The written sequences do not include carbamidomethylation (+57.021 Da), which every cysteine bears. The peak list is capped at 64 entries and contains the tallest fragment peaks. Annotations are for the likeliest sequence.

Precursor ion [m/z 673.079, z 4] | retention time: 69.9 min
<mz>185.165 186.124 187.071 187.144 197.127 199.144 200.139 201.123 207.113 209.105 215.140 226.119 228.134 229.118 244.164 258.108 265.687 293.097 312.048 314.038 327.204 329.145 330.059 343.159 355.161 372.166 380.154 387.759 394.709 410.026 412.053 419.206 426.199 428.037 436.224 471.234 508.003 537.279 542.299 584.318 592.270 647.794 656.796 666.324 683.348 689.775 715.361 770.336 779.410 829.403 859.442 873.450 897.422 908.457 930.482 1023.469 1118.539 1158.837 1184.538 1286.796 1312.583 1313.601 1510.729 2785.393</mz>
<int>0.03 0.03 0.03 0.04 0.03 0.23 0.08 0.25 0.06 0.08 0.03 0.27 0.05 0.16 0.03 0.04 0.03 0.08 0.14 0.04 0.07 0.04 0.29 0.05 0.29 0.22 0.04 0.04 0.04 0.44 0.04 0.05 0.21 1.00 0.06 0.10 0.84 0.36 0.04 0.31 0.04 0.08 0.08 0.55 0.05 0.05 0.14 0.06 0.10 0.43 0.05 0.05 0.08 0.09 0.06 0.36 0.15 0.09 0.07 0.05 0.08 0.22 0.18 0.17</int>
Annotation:
209.105	b_2
329.145	int(QEA)
343.159	int(NVE)
355.161	int(PQE)
372.166	b_3
419.206	y_3-NH3
426.199	int(EAPQ)
436.224	y_3
471.234	b_4
537.279	y_4
584.318	b_5
666.324	y_5
715.361	b_6
779.410	y_6
829.403	b_7
908.457	y_7
1023.469	y_8
1118.539	y_9-H2O
1184.538	b_21++
Suggested sequence: AHYVLMNVEAPQEAIDELETNFR
Posterior probability: 99%
Alternatives: none found
Theoretical neutral mass: 2688.2854 Da | Share of listed intensity explained: 38% | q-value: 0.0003

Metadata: Proteins were cut into peptides with trypsin.